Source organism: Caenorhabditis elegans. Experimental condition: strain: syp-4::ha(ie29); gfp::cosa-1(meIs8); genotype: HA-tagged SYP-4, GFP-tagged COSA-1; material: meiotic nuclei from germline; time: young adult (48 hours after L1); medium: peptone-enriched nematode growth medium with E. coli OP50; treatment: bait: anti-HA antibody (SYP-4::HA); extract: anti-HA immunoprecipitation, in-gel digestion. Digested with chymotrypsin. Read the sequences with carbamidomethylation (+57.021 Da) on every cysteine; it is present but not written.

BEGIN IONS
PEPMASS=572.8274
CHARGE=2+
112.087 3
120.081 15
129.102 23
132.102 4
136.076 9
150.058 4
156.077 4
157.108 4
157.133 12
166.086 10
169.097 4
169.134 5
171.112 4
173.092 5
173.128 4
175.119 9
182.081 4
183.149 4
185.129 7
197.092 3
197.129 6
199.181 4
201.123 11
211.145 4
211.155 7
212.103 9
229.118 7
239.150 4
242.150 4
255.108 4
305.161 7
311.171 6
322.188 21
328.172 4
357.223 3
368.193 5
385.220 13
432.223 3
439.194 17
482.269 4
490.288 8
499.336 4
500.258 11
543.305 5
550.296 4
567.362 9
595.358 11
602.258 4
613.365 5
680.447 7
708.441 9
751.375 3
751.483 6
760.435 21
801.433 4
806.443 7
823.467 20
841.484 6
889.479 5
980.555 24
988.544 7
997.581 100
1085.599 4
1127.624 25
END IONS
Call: RVEPIIDRF
Reliability: confident
Elemental formula: C52H85N15O14
Explained intensity: 33%
Cleavages seen: 8 of 8
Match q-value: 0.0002
Protein: Uncharacterized protein C44B7.5 (C44B7.5, Q18594)
Precursor neutral mass: 1143.640 Da
Peptide ends: one end was not made by the enzyme
Residues whose order the peaks leave open: none
Annotated peaks:
| m/z | ion |
|---|---|
| 112.087 | immonium R-NH3 |
| 120.081 | immonium F |
| 166.086 | y1 |
| 239.150 | b2-NH3 |
| 305.161 | y2-NH3 |
| 322.188 | y2 |
| 357.223 | a3 |
| 368.193 | b3-NH3 |
| 385.220 | b3 |
| 482.269 | b4 |
| 490.288 | b8^2 |
| 550.296 | y4 |
| 567.362 | a5 |
| 595.358 | b5 |
| 680.447 | a6 |
| 708.441 | b6 |
| 760.435 | y6 |
| 806.443 | b7-NH3 |
| 823.467 | b7 |
| 889.479 | y7 |
| 988.544 | y8 |